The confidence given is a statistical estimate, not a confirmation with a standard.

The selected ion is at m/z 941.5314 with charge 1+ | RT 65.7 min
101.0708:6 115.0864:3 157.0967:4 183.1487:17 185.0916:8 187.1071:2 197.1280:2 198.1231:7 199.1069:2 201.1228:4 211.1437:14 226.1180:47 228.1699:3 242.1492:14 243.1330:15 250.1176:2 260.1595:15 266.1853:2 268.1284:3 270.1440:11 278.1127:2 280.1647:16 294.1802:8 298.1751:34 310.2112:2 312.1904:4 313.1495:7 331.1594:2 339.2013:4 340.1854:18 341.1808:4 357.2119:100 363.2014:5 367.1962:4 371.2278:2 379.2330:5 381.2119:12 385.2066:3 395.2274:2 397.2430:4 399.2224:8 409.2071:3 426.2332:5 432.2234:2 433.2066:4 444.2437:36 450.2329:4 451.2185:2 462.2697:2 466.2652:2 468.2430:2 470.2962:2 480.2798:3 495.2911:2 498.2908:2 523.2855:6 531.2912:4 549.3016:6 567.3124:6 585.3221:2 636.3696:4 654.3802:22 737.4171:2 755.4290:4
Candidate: VSTPISPQL
How sure: 0.99
Mass error: +1.2 ppm; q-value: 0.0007; Protein match: DNA-binding protein SATB1 (SATB1, Q01826); Position in protein: 308-316; Order not fixed by the main ion series: V1-S2, Q8-L9
Identified fragments: y3 (357.2119) | y4 (444.2437) | internal-PIS (298.1751) | y6 (654.3802) | internal-PIS-H2O (280.1647) | y2 (260.1595) | y2-H2O (242.1492) | internal-TPI-H2O (294.1802) | internal-STPI (399.2224) | internal-SPQ (313.1495) | imm. Q (101.0708) | b6-H2O (567.3124) | internal-PISPQ (523.2855) | y4-H2O (426.2332) | y6-H2O (636.3696) | y3-H2O (339.2013) | y7 (755.4290) | internal-TPI (312.1904) | b4-H2O (367.1962) | b4 (385.2066) | b5-H2O (480.2798) | y7-H2O (737.4171) | internal-PISP (395.2274) | b6 (585.3221) | b5 (498.2908) | b2 (187.1071) | a5 (470.2962)

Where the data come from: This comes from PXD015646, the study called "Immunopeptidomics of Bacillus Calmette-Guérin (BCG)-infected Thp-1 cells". Recorded for this sample: organism: Homo sapiens infected with Mycobacterium bovis BCG; strain: THP-1; material: macrophage-like cells (PMA-differentiated); treatment: infection with BCG-GFP; extract: HLA class I-bound peptides (W6/32 immunoprecipitation); fraction: pooled odd HPLC fractions. Peptides analyzed as is, no protease digest. For these measurements the instrument was Orbitrap Fusion Lumos.